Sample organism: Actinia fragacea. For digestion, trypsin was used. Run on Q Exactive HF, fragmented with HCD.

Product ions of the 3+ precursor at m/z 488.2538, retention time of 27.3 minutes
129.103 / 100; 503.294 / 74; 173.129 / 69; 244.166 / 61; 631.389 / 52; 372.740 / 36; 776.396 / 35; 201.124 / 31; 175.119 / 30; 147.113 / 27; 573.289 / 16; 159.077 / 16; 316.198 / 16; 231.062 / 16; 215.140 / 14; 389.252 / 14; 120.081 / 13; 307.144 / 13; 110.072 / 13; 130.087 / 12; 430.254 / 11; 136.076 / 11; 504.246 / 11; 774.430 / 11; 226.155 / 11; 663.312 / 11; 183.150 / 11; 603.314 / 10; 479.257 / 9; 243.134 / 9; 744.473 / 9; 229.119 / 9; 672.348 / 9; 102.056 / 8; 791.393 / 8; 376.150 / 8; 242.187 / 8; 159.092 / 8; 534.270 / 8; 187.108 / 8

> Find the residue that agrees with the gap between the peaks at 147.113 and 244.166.
Taking the difference yields 97.053, in agreement with proline (P), residue mass 97.053.

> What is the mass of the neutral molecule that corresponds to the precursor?
That works out to 1461.740 Da: (m/z − 1.00728) × 3.

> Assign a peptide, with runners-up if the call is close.
KPDYVSTVDVDPK, probability 0.99

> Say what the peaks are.
147.113 y1; 244.166 y2; 573.289 y5; 226.155 b2; 504.246 b4; 603.314 b5; 791.393 b7; 129.103 y1-H2O; 130.087 y1-NH3; 376.150 internal-PDY; 136.076 Imm-Y

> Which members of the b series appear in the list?
b2, b4, b5 and b7.